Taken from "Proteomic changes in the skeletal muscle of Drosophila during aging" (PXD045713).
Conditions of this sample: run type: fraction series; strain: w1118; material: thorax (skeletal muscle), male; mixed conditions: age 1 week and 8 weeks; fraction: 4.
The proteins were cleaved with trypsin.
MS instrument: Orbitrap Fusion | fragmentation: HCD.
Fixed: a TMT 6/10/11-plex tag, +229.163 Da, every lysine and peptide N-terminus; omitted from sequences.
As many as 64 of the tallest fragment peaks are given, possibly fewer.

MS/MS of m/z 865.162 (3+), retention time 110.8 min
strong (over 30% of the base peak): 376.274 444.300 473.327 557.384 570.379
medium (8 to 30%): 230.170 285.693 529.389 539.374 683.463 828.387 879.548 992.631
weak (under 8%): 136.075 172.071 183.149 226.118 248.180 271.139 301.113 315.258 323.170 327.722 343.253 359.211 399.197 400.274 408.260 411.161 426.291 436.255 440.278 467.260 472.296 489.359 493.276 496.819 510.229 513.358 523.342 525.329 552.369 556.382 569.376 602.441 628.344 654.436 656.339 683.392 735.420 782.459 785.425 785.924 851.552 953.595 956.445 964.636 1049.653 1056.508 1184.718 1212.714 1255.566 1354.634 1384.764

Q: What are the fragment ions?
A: y1 at 376.274, y2 at 473.327, y3 at 570.379, y3++ at 285.693, y4 at 683.463, y7 at 953.595, b1 at 343.253, b2 at 444.300, b3 at 557.384, b4 at 654.436, b6 at 879.548, b7 at 992.631, b8 at 1049.653, b9 at 1212.714, b11 at 1384.764, y3-H2O at 552.369, y6-NH3++ at 440.278, b2-H2O at 426.291, b3-H2O at 539.374, a1 at 315.258, a3 at 529.389, a6 at 851.552, a7 at 964.636, a9 at 1184.718, int(GN) at 172.071, int(PQ) at 226.118, int(GNV) at 271.139, int(GDQ) at 301.113, int(PPQ) at 323.170, int(IPPQ) at 436.255, int(PPQLG) at 493.276, int(PPQLGY) at 656.339, immonium Y at 136.075, cleaved tag at 230.170

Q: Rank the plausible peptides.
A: LTIPPQLGYGDQGAGNVIPPK
Reliability: almost certain, 99%

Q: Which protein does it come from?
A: peptidylprolyl isomerase (Fkbp14, Q9XZ54), residues 140 to 160 (other genes whose proteins hold it: 1).

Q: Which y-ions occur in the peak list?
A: y1, y2, y3, y4 and y7.

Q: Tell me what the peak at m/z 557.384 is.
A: The peak at m/z 557.384 comes from b3, that is, the first 3 residues (LTI), charge 1+.